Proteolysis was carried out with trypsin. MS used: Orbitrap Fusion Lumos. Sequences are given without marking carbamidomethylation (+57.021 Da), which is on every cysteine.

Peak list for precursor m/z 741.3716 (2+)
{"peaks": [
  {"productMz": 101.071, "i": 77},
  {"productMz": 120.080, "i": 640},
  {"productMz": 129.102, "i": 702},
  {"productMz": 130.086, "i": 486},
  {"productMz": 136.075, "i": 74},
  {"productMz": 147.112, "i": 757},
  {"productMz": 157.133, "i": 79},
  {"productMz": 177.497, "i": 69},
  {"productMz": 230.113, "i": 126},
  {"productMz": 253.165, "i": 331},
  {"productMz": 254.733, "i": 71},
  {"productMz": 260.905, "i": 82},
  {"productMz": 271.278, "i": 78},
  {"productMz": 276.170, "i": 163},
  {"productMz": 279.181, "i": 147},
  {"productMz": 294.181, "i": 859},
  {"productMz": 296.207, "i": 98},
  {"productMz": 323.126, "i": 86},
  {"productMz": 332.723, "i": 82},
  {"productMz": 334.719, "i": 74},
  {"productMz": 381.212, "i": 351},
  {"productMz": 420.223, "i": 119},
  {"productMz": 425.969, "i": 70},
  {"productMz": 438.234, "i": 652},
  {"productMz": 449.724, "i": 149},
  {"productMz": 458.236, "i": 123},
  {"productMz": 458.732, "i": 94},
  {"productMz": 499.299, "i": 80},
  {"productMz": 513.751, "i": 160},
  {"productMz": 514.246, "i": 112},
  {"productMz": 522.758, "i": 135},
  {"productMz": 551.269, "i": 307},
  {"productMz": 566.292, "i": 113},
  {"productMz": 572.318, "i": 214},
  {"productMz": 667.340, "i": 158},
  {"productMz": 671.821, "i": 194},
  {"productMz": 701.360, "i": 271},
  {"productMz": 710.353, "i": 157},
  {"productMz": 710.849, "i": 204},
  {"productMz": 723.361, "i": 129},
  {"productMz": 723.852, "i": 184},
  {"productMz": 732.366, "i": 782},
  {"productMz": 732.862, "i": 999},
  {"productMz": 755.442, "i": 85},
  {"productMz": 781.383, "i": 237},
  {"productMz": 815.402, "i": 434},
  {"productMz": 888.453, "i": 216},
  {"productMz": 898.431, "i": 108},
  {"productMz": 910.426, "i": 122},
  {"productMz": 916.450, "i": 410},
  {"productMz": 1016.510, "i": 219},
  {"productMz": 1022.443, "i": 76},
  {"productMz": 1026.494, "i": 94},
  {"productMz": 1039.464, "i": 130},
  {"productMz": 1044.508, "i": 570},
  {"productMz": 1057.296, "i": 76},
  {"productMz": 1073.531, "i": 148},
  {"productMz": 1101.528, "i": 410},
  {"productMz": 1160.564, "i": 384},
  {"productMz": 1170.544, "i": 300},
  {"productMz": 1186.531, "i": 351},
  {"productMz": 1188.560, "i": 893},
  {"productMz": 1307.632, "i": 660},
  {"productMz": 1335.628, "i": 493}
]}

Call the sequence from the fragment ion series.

A neutral mass of 1480.729 Da follows from the precursor at m/z 741.3716 with charge 2+.

With water plus a proton (19.018) as the starting point, the y ladder from the C-terminus reads:
y1 147.112: +128.094 = K
y2 294.181: +147.069 = F
y3 381.212: +87.031 = S
y4 438.234: +57.022 = G
y5 566.292: +128.058 = Q
y6 667.340: +101.048 = T
y7 781.383: +114.043 = N
y8 910.426: +129.043 = E
y9 1039.464: +129.038 = E
y10 1186.531: +147.067 = F
Last y ion to whole peptide (MH+): 295.20 = residues not identified by this step

The b series goes from the N-terminus, and its starting value is a proton (1.007):
b? 296.207: +295.200 = residues not identified by this step
b? 572.318: +276.111 = a gap consistent with E + F
b? 701.360: +129.042 = E
b? 815.402: +114.042 = N
b? 916.450: +101.048 = T
b? 1044.508: +128.058 = Q
b? 1101.528: +57.020 = G
b? 1188.560: +87.032 = S
b? 1335.628: +147.068 = F
From: last b ion; to: whole peptide (MH+ - H2O); difference: 128.10 = K

These steps get as far as <gap 295.200>FEENTQGSFK, leaving the gaps open.

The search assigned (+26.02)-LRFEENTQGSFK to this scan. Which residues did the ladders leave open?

- (+26.02)-LR: calculated 295.201, observed 295.200
Total: 1480.731 Da calculated, 1480.729 Da from the precursor.

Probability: 90%
Identified fragments: 101.071 -> imm(Q), 120.080 -> imm(F), 129.102 -> y1-H2O, 130.086 -> y1-NH3, 147.112 -> y1, 230.113 -> int. TQ, 276.170 -> y2-H2O, 279.181 -> b2-NH3, 294.181 -> y2, 296.207 -> b2, 381.212 -> y3, 420.223 -> y4-H2O, 438.234 -> y4, 449.724 -> b7-H2O++, 458.732 -> b7++, 513.751 -> b8-H2O++, 514.246 -> b8-NH3++, 522.758 -> b8++, 551.269 -> b9++, 566.292 -> y5, 572.318 -> b4, 667.340 -> y6, 671.821 -> y11++, 701.360 -> b5, 732.366 -> p-H2O++, 732.862 -> p-NH3++, 781.383 -> y7, 815.402 -> b6, 888.453 -> a7, 910.426 -> y8, 916.450 -> b7, 1016.510 -> a8, 1022.443 -> y9-NH3, 1026.494 -> b8-H2O, 1039.464 -> y9, 1044.508 -> b8, 1073.531 -> a9, 1101.528 -> b9, 1160.564 -> a10, 1170.544 -> b10-H2O, 1186.531 -> y10, 1188.560 -> b10, 1307.632 -> a11, 1335.628 -> b11